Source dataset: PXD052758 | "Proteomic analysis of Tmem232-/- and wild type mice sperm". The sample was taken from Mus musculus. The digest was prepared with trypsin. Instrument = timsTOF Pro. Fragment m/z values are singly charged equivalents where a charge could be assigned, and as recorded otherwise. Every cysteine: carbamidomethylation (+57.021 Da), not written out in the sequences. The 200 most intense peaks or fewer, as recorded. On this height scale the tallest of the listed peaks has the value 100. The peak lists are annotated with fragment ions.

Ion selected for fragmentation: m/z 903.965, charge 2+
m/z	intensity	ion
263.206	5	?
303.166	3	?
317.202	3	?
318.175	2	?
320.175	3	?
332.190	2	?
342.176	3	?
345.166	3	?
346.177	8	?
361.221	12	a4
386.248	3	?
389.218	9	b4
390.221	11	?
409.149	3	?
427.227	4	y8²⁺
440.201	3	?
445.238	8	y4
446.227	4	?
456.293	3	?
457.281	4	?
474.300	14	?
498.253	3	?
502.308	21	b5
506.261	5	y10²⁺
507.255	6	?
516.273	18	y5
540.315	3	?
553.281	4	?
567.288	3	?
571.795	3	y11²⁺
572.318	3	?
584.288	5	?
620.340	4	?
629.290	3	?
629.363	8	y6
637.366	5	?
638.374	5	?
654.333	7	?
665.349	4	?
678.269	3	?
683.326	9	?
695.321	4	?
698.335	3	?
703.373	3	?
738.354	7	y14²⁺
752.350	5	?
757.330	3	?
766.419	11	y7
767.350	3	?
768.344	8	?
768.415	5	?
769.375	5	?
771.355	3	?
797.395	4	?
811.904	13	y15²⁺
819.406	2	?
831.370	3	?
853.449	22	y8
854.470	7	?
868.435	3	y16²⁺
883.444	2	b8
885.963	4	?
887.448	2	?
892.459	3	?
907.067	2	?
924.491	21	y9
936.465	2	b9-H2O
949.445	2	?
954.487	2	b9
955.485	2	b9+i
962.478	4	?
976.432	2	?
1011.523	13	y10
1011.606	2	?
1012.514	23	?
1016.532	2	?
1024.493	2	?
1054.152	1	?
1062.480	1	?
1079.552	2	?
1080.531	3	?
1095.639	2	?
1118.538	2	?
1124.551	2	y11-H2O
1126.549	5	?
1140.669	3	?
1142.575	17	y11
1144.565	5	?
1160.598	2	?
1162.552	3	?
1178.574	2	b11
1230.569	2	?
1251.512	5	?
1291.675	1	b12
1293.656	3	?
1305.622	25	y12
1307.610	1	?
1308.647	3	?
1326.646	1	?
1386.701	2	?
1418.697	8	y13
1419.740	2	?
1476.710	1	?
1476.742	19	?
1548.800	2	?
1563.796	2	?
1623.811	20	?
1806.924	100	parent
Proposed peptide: ALFGLYMSASHIASNPK [99%]
Modified residues: none
Elemental formula: C82H127N21O23S
Bond coverage: 13 of 16
Protein's organism: Mus musculus
Measured neutral mass: 1805.915 Da
Residues the ladder does not order: S14-K17